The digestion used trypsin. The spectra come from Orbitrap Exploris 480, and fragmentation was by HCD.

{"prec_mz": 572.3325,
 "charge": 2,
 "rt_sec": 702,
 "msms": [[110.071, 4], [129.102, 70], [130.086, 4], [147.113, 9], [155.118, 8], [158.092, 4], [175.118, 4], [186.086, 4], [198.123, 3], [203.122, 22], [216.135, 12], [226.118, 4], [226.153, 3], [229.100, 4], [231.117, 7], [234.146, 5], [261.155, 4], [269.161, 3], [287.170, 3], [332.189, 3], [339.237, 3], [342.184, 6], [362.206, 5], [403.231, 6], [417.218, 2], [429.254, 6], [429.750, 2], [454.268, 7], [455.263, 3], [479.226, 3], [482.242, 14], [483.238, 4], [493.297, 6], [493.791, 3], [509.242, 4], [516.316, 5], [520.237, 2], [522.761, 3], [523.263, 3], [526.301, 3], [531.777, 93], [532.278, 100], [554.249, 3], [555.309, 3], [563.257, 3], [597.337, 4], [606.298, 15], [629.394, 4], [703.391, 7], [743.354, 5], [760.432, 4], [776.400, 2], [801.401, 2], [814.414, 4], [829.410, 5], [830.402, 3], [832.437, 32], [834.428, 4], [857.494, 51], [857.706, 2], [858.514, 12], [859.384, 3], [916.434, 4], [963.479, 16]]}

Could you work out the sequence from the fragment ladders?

The 2+ precursor ion, m/z 572.3325, has neutral mass 1142.650 Da.

The y series goes from the C-terminus, and its starting value is water plus a proton (19.018):
y1 147.113: +128.095 = K
y2 261.155: +114.042 = N
y3 332.189: +71.034 = A
y4 403.231: +71.042 = A
y5 516.316: +113.085 = L/I
y6 629.394: +113.078 = L/I
y7 760.432: +131.038 = M
y8 857.494: +97.062 = P
Step from the final y ion to the whole peptide (MH+): 286.16 = unidentified residues

So far the sequence reads {286.16}PMLLAANK, with masses in place of the unread parts. Read L as L or I.

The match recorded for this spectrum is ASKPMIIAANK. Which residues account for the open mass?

286.16: ASK, 286.164 by calculation
Total: 1142.648 Da calculated, 1142.650 Da from the precursor.

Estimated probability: 0.99
Fragment annotation:
m/z 129.102: y1-H2O
m/z 857.494: y8
m/z 147.113: y1
m/z 429.254: y8++
m/z 403.231: y4
m/z 493.297: y9++
m/z 516.316: y5
m/z 130.086: y1-NH3
m/z 760.432: y7
m/z 261.155: y2
m/z 629.394: y6
m/z 332.189: y3
m/z 287.170: b3
m/z 269.161: b3-H2O